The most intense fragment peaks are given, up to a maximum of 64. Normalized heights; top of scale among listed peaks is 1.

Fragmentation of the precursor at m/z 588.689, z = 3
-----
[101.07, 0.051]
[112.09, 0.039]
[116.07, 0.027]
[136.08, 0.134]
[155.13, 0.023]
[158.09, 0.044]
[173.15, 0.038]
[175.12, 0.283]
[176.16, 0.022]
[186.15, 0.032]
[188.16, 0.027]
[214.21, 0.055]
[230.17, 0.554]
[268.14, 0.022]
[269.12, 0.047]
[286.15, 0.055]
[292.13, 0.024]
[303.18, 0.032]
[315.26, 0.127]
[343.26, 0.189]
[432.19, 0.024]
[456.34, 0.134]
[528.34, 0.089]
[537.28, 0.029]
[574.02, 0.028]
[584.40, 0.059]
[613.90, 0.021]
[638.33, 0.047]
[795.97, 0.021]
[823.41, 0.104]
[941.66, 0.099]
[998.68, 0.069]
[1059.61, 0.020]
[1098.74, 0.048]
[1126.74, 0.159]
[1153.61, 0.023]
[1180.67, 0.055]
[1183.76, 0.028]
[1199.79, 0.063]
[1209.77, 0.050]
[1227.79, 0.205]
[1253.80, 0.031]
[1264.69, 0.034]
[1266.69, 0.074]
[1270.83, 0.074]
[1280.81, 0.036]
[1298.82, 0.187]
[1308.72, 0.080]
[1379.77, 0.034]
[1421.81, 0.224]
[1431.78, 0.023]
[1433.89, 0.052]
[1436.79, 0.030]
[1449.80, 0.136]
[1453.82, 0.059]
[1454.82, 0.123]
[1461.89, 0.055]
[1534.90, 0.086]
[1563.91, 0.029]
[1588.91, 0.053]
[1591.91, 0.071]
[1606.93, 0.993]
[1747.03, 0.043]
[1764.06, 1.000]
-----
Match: [TMT6plex]-ILQK[TMT6plex]GQTAYQR
ID confidence: 99%
Modified residues: a TMT 6/10/11-plex tag on the N-terminus and a TMT 6/10/11-plex tag on K4 | Formula: C73[13C]8H136N20[15N]2O21 | Calculated monoisotopic mass: 1763.0459 Da | Bonds covered: 10 of 10 | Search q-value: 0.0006 | Observed mass: 1763.045 Da | Stretches of unproven order: none
Annotation:
-----
[101.07, 0.051] [immonium Q]
[112.09, 0.039] [immonium R-NH3]
[116.07, 0.027] [none]
[136.08, 0.134] [immonium Y]
[155.13, 0.023] [none]
[158.09, 0.044] [y(1)-NH3]
[173.15, 0.038] [none]
[175.12, 0.283] [y(1)]
[176.16, 0.022] [none]
[186.15, 0.032] [none]
[188.16, 0.027] [none]
[214.21, 0.055] [none]
[230.17, 0.554] [whole tag]
[268.14, 0.022] [none]
[269.12, 0.047] [none]
[286.15, 0.055] [y(2)-NH3]
[292.13, 0.024] [none]
[303.18, 0.032] [y(2)]
[315.26, 0.127] [a(1)]
[343.26, 0.189] [b(1)]
[432.19, 0.024] [none]
[456.34, 0.134] [b(2)]
[528.34, 0.089] [none]
[537.28, 0.029] [y(4)]
[574.02, 0.028] [none]
[584.40, 0.059] [b(3)]
[613.90, 0.021] [none]
[638.33, 0.047] [y(5)]
[795.97, 0.021] [none]
[823.41, 0.104] [y(7)]
[941.66, 0.099] [b(4)]
[998.68, 0.069] [b(5)]
[1059.61, 0.020] [none]
[1098.74, 0.048] [a(6)]
[1126.74, 0.159] [b(6)]
[1153.61, 0.023] [none]
[1180.67, 0.055] [y(8)]
[1183.76, 0.028] [none]
[1199.79, 0.063] [a(7)]
[1209.77, 0.050] [b(7)-H2O]
[1227.79, 0.205] [b(7)]
[1253.80, 0.031] [none]
[1264.69, 0.034] [none]
[1266.69, 0.074] [none]
[1270.83, 0.074] [a(8)]
[1280.81, 0.036] [b(8)-H2O]
[1298.82, 0.187] [b(8)]
[1308.72, 0.080] [y(9)]
[1379.77, 0.034] [none]
[1421.81, 0.224] [y(10)]
[1431.78, 0.023] [none]
[1433.89, 0.052] [a(9)]
[1436.79, 0.030] [none]
[1449.80, 0.136] [none]
[1453.82, 0.059] [none]
[1454.82, 0.123] [none]
[1461.89, 0.055] [b(9)]
[1534.90, 0.086] [none]
[1563.91, 0.029] [none]
[1588.91, 0.053] [none]
[1591.91, 0.071] [none]
[1606.93, 0.993] [none]
[1747.03, 0.043] [none]
[1764.06, 1.000] [prec]
-----

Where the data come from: The sample was sourced from Homo sapiens. Sample conditions: strain: iPSC line with NKX2-1 GFP and SFTPC tdTomato reporters; material: iPSC-derived alveolar epithelial type 2 cells; genotype: doxycycline-inducible KRAS G12D in AAVS1; extract: whole proteome; tmt mix: doxycycline vs vehicle. The peptides come from proteins digested with trypsin. MS/MS acquired on Q Exactive HF-X. The software merged each recognised isotope cluster into one peak at charge 1.